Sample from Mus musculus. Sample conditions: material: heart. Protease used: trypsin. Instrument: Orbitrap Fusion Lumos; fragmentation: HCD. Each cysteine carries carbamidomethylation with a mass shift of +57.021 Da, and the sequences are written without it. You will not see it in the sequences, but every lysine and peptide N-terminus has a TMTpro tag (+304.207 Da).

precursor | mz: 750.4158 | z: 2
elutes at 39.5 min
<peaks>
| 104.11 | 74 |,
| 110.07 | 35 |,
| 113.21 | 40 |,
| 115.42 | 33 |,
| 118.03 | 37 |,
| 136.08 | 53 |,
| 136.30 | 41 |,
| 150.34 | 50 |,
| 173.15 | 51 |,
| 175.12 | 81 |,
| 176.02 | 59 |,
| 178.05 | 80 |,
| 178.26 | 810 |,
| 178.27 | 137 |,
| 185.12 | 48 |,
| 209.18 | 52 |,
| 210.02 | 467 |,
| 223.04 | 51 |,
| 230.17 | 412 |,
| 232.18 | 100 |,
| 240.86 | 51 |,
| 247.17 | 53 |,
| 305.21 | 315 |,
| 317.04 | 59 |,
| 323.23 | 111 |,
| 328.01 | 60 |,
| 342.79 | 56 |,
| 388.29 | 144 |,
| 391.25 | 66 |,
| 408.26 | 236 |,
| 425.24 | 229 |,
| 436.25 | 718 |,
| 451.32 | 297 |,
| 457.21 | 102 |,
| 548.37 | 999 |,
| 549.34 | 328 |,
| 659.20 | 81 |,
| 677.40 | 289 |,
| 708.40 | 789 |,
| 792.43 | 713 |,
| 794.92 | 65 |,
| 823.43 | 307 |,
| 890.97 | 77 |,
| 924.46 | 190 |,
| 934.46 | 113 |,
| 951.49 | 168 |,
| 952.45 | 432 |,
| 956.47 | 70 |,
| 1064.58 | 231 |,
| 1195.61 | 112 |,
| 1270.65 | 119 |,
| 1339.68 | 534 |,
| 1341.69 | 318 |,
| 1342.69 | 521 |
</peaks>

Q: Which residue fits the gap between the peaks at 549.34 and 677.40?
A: The two peaks differ by 128.06; this matches glutamine (Q), residue mass 128.06.

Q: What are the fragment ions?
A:
| m/z | ion |
|---|---|
| 305.21 | cleaved tag |
| 408.26 | a1 |
| 436.25 | b1 |
| 451.32 | y1 |
| 548.37 | y2 |
| 549.34 | b2 |
| 677.40 | b3 |
| 708.40 | y3 |
| 792.43 | b4 |
| 823.43 | y4 |
| 924.46 | a5 |
| 951.49 | y5 |
| 952.45 | b5 |
| 1064.58 | y6 |

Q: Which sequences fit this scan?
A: MLQDCPK
Estimated probability: 0.99

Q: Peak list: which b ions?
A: b1, b2, b3, b4 and b5.

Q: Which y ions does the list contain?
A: y1, y2, y3, y4, y5 and y6.

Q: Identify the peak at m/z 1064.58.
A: m/z 1064.58 corresponds to y6, i.e. the last 6 residues (LQDCPK), charge 1+.

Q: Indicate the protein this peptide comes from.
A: MAP kinase-activated protein kinase 2 (Mapkapk2, P49138), residues 80 to 86.